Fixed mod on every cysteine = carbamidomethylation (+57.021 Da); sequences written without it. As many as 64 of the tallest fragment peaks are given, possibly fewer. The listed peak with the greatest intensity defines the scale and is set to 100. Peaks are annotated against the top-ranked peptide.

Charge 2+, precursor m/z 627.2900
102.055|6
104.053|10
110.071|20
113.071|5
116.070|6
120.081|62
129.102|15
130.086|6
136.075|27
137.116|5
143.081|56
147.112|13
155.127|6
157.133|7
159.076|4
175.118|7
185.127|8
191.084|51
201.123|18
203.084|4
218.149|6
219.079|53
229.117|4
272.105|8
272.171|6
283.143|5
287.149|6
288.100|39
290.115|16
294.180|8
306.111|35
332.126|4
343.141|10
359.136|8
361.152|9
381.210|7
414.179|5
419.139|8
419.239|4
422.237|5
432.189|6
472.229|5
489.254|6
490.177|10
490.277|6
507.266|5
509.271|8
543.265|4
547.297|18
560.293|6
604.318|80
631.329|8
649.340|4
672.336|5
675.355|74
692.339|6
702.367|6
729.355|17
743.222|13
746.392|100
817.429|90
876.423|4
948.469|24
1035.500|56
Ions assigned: 104.05 -> imm(M), 116.07 -> y_1, 120.08 -> imm(F), 143.08 -> int AA, 191.08 -> a_2, 203.08 -> int MA, 219.08 -> b_2, 272.11 -> int SMA-H2O, 272.17 -> y_2, 288.10 -> b_3-H2O, 290.12 -> int SMA, 306.11 -> b_3, 361.15 -> int SMAA, 419.14 -> b_4-H2O, 419.24 -> y_3, 490.18 -> b_5-H2O, 490.28 -> y_4, 547.30 -> y_5, 604.32 -> y_6, 675.36 -> y_7, 746.39 -> y_8, 817.43 -> y_9, 948.47 -> y_10, 1035.50 -> y_11
Shortlist:
- SMSMAAAGGAFRP (near certain, 99%)
Modified residues: none
Formula: C52H84N16O16S2
Calculated monoisotopic mass: 1252.5693 Da
Intensity explained: 72%
From protein: Homeobox protein Hox-A5 (HOXA5, P20719)
Location: 258-270
Protein's organism: Homo sapiens
Neutral mass: 1252.565 Da
Order not shown by the fragments: S1-M2

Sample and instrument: Sample from Homo sapiens. Sample conditions: strain: HEK293; material: cells; extract: total proteome; method: SILAC labelling; fraction: 06. Fragmentation mode: HCD.